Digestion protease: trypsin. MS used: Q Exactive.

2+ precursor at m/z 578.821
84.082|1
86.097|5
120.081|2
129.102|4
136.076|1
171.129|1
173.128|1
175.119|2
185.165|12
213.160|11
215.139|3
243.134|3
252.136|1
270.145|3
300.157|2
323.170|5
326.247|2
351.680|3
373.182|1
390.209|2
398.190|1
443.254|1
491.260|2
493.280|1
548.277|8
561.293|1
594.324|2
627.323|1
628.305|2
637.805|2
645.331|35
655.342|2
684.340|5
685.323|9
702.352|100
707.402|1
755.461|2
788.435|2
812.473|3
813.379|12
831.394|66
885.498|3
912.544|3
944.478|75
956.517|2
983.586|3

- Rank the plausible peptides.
  LVLEGPGTSQR, high

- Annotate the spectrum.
  86.097 -> imm(L/I); 175.119 -> y1; 185.165 -> a2; 213.160 -> b2; 215.139 -> int(LE-CO); 243.134 -> int(LE); 300.157 -> int(LEG); 323.170 -> y6++; 326.247 -> b3; 351.680 -> y7++; 373.182 -> y3-NH3; 390.209 -> y3; 491.260 -> y4; 548.277 -> y5; 627.323 -> y6-H2O; 628.305 -> y6-NH3; 645.331 -> y6; 684.340 -> y7-H2O; 685.323 -> y7-NH3; 702.352 -> y7; 813.379 -> y8-H2O; 831.394 -> y8; 944.478 -> y9

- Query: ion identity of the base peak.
  The ion at m/z 702.352 is y7, corresponding to the last 7 residues (GPGTSQR), charge 1+.

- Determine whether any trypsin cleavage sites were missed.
  Zero missed sites.

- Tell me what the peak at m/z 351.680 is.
  You are looking at y7++ at m/z 351.680, which corresponds to the last 7 residues (GPGTSQR), charge 2+.

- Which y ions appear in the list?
  y1, y3, y4, y5, y6, y7, y8 and y9.